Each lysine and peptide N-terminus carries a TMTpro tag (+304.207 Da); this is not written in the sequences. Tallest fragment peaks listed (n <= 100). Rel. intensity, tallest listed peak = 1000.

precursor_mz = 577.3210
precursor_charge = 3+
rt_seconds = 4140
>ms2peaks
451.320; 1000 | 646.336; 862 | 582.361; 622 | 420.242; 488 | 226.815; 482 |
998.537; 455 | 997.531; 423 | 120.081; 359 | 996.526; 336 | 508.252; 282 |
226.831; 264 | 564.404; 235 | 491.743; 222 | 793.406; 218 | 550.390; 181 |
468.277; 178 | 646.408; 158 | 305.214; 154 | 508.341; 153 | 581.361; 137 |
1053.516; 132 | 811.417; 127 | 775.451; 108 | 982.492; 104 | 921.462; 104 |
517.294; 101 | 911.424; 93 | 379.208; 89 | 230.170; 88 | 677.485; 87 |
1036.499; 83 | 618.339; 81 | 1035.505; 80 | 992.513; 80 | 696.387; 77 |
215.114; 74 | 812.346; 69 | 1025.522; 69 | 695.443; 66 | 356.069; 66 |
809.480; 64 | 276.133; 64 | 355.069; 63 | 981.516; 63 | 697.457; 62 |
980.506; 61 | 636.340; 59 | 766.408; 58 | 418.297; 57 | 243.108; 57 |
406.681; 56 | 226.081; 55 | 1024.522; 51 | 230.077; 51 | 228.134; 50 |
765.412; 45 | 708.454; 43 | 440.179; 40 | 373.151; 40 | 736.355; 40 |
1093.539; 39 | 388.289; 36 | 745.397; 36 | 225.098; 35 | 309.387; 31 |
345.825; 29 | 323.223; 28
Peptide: DPEFQNIMK (prob. 99%)
Modifications: only the fixed ones; Formula: C65[13C]14H126N14[15N]4O22S; Theoretical neutral mass: 1728.9366 Da; Precursor mass error: +2.6 ppm; Matched intensity: 41%; Backbone bonds with an ion: 8 of 8; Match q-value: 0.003
Fragment matches: imm. F at 120.081 | whole tag at 305.214 | b1+ at 420.242 | y1+ at 451.320 | b2+ at 517.294 | y2+ at 582.361 | a3+ at 618.339 | b3+ at 646.336 | y3+ at 695.443 | a4+ at 765.412 | b4+ at 793.406 | y4+ at 809.480 | b5+ at 921.462 | b6+ at 1035.505
Probable second peptide in the scan: LIDEFGR [z=2] - y3+ at 379.208 | y4+ at 508.252 | b3+ at 646.408 | b4+ at 775.451

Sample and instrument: The protease used was trypsin. The mass spectrometer was Orbitrap Fusion Lumos.